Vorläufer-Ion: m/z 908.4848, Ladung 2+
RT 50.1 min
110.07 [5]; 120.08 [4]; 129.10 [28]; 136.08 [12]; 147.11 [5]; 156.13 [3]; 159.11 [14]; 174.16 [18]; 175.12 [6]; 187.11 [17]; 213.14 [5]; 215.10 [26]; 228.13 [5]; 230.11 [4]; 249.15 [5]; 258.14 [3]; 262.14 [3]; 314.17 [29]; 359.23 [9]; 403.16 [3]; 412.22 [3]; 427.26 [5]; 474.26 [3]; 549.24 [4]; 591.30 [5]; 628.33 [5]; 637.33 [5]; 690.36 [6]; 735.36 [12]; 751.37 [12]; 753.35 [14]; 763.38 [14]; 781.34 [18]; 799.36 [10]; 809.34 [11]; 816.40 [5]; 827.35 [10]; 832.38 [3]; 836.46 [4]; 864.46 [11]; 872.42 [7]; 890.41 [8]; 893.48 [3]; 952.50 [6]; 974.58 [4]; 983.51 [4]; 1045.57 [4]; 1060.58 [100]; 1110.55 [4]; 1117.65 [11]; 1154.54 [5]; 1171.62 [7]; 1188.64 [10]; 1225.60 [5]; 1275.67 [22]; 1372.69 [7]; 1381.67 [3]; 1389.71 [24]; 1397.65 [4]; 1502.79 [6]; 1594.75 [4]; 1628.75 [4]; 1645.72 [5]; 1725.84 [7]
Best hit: DVVLNSQPVLNYDALR
Conf.: almost certain
PTMs: none
Molecular formula: C80H130N22O26
Theoretical neutral mass: 1814.9527 Da
Precursor mass error: +1.3 ppm
Share of listed intensity explained: 48%
Cleavages seen: 10 of 15
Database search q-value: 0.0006
Cleavage: one end was not made by the enzyme
Order not shown by the fragments: D1-V2, P8-V9, D13-R16
Fragment assignments: 474.26 [y(4)], 637.33 [y(5) +Y], 751.37 [y(6) +N], 864.46 [y(7) +L], 1060.58 [y(9) +PV], 1188.64 [y(10) +Q], 1275.67 [y(11) +S], 1389.71 [y(12) +N], 1502.79 [y(13) +L], 215.10 [b(2) +DV], 314.17 [b(3) +V], 427.26 [b(4) +L], 628.33 [b(6) +NS], 952.50 [b(9) +QPV], 1171.62 [y(10)-NH3], 1372.69 [y(12)-NH3], 228.13 [internal-LN], 412.22 [internal-SQPV], 136.08 [imm(Y)]

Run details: Proteins were subjected to digestion with trypsin.